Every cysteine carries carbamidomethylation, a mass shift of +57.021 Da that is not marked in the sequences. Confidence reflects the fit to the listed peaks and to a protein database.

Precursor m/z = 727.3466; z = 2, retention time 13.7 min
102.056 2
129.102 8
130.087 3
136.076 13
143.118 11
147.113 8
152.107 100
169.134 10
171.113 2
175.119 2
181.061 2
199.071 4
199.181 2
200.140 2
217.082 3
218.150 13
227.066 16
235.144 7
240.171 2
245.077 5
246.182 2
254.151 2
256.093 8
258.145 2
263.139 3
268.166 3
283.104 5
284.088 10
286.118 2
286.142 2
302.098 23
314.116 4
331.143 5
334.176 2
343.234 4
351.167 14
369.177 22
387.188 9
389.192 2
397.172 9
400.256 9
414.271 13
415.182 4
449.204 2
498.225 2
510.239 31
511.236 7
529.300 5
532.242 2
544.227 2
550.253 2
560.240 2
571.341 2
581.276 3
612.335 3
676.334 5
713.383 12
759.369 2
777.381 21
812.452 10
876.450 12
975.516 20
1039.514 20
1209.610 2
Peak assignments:
- y1, 147.113
- y2, 343.234
- y3, 400.256
- y4, 529.300
- y5, 676.334
- y6, 777.381
- y6²⁺, 389.192
- y7, 876.450
- y8, 1039.514
- y10, 1209.610
- b2, 245.077
- b3, 302.098
- b4, 415.182
- y1-H2O, 129.102
- y1-NH3, 130.087
- y5-CH4SO, 612.335
- y6-CH4SO, 713.383
- y6-H2O, 759.369
- y7-CH4SO, 812.452
- y8-CH4SO, 975.516
- b2-H2O, 227.066
- b3-H2O, 284.088
- b4-H2O, 397.172
- b5-H2O, 560.240
- a1, 102.056
- a2, 217.082
- a4, 387.188
- int(DGI), 286.142
- int(GIY), 334.176
- int(DGIY), 449.204
- Imm-Y, 136.076
Top candidate: EDGIYVTM[+15.9949]EGK[+68.0262]K (very strong)
Modifications: oxidation on M8 and crotonylation on K11; Molecular formula: C63H100N14O23S; Protein: Dihydrolipoyl dehydrogenase (lpdA, P0A9P2); Organism: Escherichia coli; Observed mass: 1452.679 Da; Residues the ladder does not order: E1-D2

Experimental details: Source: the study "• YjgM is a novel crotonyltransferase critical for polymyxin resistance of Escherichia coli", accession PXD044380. The sample was obtained from Escherichia coli. Whole-cell protein digested with trypsin; crotonyl-lysine peptides enriched with anti-crotonyl resin; nanoLC on a 15 cm C18 column with a 40 min gradient; NSI Q Exactive Plus MS/MS. Sample details: material: whole-cell protein; genotype: wild type; extract: crotonyl-lysine peptide enrichment. Proteolysis was carried out with trypsin. The experiment used HCD for fragmentation.